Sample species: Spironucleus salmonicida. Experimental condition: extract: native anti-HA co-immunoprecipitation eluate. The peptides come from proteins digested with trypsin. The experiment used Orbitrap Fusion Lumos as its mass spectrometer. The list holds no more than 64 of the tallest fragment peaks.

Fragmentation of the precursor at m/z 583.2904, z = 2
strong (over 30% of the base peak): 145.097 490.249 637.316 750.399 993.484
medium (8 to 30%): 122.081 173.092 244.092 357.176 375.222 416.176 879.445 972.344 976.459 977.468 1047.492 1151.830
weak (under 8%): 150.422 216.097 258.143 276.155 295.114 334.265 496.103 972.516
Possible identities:
* TANEIFDVEK, probability 0.99
Modifications: none
Calculated mass: 1164.5663 Da
Error: -0.0 ppm
Intensity explained: 87%
Cleavages seen: 7 of 9
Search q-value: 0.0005
Protein match: RAD50 DNA repair protein RAD50 (SS50377_13834, V6LPS4)
Position in protein: 130-139
Organism: Spironucleus salmonicida
Measured neutral mass: 1164.566 Da
Order not shown by the fragments: T1-A2, E9-K10
Peak assignments: a2 at 145.097; b2 at 173.092; internal NE-CO at 216.097; internal NE at 244.092; y2-H2O at 258.143; y2 at 276.155; internal NEI at 357.176; y3 at 375.222; b4 at 416.176; y4 at 490.249; y5 at 637.316; y6 at 750.399; y7 at 879.445; y8-NH3 at 976.459; y8 at 993.484; y9-NH3 at 1047.492